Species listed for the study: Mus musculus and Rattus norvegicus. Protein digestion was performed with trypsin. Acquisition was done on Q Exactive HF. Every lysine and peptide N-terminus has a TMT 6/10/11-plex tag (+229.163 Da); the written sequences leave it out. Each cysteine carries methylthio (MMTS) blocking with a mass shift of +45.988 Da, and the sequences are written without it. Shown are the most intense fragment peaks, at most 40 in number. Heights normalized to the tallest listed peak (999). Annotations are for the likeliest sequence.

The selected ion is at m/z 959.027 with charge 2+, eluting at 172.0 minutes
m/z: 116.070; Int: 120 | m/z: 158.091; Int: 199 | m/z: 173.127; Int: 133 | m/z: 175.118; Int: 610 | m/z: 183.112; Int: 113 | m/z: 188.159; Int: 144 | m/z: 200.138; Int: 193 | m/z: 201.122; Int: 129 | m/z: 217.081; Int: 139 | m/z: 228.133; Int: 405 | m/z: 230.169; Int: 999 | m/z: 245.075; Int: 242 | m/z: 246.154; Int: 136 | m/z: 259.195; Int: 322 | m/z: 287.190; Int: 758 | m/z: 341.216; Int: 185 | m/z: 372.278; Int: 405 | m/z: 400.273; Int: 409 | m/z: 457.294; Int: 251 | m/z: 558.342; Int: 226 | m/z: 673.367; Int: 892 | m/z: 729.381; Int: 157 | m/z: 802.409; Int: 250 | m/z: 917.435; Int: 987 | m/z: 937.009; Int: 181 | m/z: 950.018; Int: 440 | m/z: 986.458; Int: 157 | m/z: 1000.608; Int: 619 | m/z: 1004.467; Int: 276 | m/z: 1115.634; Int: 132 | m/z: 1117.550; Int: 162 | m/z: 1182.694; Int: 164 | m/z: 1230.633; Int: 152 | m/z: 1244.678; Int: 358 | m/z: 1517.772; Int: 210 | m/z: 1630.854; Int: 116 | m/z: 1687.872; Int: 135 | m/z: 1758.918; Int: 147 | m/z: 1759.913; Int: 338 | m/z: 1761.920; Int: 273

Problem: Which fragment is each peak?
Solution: y1-NH3 (158.091), int. SI-CO (173.127), y1 (175.118), int. SI-H2O (183.112), int. LN-CO (200.138), int. SI (201.122), int. TD (217.081), int. LN (228.133), tag ion (230.169), int. DE (245.075), y2 (246.154), a1 (259.195), b1 (287.190), int. ILN (341.216), a2 (372.278), b2 (400.273), b3 (457.294), b4 (558.342), b5 (673.367), b6 (802.409), b7 (917.435), parent-H2O 2+ (950.018), b8-H2O (986.458), y9 (1000.608), b8 (1004.467), y10 (1115.634), b9 (1117.550), b10 (1230.633), y11 (1244.678), y14 (1517.772), y15 (1630.854)

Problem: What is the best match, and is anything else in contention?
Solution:
  GLGTDEDSILNLLTAR, probability 99%

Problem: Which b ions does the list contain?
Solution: b1, b2, b3, b4, b5, b6, b7, b8, b9 and b10.

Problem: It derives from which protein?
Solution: Annexin A5 (Anxa5, P14668, Rattus norvegicus), residues 28 to 43.